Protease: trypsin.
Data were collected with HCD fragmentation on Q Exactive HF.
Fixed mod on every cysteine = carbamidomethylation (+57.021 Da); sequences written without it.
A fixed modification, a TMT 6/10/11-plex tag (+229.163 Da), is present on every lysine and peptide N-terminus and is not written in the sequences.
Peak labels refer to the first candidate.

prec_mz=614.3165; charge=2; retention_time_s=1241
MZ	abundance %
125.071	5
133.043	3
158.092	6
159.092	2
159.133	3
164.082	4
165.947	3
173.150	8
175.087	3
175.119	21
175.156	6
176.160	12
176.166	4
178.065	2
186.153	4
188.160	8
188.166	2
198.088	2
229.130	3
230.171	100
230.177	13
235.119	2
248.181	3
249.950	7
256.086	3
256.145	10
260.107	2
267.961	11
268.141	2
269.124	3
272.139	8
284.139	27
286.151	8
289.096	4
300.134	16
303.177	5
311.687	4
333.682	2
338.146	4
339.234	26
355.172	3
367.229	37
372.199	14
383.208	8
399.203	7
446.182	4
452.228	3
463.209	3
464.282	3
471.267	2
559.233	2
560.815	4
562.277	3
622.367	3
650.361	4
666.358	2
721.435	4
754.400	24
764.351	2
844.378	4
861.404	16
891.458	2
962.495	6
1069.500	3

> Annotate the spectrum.
* 175.119 = y(1)+
* 303.177 = y(2)+
* 463.209 = y(3)+
* 562.277 = y(4)+
* 764.351 = y(5)+
* 861.404 = y(6)+
* 367.229 = b(1)+
* 464.282 = b(2)+
* 666.358 = b(3)+
* 158.092 = y(1)-NH3+
* 286.151 = y(2)-NH3+
* 446.182 = y(3)-NH3+
* 844.378 = y(6)-NH3+
* 339.234 = a(1)+
* 399.203 = int(PW(+15.99)V)
* 559.233 = int(PW(+15.99)VC)
* 133.043 = C(cam) immonium
* 159.092 = W immonium
* 230.171 = whole tag

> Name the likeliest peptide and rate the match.
HPW(+15.99)VCQR
ID confidence: probable

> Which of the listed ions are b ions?
b1, b2 and b3.

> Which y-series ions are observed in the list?
y1, y2, y3, y4, y5 and y6.

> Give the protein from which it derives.
Calcium/calmodulin-dependent protein kinase type II subunit beta (Camk2b, P28652), residues 269 to 275 (not unique: other genes encoding it, 1).